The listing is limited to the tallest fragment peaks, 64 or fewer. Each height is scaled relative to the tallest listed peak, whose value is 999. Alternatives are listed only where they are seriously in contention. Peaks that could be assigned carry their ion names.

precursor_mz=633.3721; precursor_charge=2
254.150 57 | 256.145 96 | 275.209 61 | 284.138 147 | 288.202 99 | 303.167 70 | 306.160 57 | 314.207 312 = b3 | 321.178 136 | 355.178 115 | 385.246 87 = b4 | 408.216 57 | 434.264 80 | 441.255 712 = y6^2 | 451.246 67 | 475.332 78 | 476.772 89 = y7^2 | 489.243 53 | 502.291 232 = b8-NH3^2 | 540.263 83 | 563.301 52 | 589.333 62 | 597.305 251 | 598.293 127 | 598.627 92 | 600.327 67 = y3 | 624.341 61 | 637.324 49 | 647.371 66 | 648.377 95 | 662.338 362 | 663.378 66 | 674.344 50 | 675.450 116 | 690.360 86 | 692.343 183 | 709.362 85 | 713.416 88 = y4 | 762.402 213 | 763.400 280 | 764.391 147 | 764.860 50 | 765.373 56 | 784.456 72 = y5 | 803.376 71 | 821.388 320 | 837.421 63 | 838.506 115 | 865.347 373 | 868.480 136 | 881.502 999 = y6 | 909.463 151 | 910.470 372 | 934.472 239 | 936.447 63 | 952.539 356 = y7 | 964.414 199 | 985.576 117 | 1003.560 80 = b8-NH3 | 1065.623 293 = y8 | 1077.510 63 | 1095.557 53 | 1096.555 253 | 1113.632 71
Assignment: TVIAPALK[+226.0776]AR
Certainty: good
Formula: C57H100N16O14S | Calculated monoisotopic mass: 1264.7326 Da | Error: -2.3 ppm | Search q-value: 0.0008 | Precursor neutral mass: 1264.730 Da | Residues the ladder does not order: T1-V2, K8-R10

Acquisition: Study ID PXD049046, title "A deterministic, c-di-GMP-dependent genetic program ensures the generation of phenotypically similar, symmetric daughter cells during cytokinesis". Sample from Myxococcus xanthus. Recorded for this sample: material: cells; treatment: biotin 100 µM and cephalexin 35 µg/ml; time: 4 h; medium: 1% CTT liquid medium; extract: streptavidin enrichment of biotinylated proteins, on-bead tryptic digest. Protease for the digest: trypsin. Measured on Orbitrap Exploris 480 (HCD).